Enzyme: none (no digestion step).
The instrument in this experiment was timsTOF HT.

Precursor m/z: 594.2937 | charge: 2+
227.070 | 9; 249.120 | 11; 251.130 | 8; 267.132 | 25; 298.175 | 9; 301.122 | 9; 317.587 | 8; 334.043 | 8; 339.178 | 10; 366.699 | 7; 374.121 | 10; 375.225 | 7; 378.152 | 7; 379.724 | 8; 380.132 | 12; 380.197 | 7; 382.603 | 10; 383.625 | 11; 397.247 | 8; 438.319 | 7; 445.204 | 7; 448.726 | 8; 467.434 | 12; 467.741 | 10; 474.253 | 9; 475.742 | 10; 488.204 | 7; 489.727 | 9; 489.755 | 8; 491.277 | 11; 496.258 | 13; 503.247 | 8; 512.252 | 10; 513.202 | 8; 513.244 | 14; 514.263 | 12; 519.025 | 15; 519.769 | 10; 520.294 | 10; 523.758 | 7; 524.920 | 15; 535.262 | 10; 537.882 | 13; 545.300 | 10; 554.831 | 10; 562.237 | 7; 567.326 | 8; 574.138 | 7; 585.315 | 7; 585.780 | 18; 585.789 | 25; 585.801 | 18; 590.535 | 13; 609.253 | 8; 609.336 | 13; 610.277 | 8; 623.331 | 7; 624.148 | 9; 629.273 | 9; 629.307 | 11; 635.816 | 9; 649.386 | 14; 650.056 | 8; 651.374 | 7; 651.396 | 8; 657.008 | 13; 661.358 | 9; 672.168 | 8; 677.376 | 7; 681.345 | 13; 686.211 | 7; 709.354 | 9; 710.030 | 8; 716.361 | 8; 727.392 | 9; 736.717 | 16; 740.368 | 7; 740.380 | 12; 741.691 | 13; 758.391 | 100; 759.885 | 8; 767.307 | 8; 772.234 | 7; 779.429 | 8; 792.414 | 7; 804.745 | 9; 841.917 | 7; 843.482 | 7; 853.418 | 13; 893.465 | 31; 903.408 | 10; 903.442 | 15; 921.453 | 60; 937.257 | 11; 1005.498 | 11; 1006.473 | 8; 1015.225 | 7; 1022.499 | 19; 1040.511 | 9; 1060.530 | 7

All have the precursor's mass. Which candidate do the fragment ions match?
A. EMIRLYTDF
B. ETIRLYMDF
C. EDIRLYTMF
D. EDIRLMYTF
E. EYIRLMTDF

The answer is D, EDIRLMYTF. Matched b and y fragment ions: 1 for A, 1 for B, 2 for C, 5 for D and 2 for E.

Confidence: 99%
Fragment assignments: y2 267.13 | b4-H2O 496.26 | b4 514.26 | precursor-NH3++ 585.78 | b5-H2O 609.34 | b6-H2O 740.38 | b6 758.39 | b7-H2O 903.44 | b7 921.45 | b8 1022.50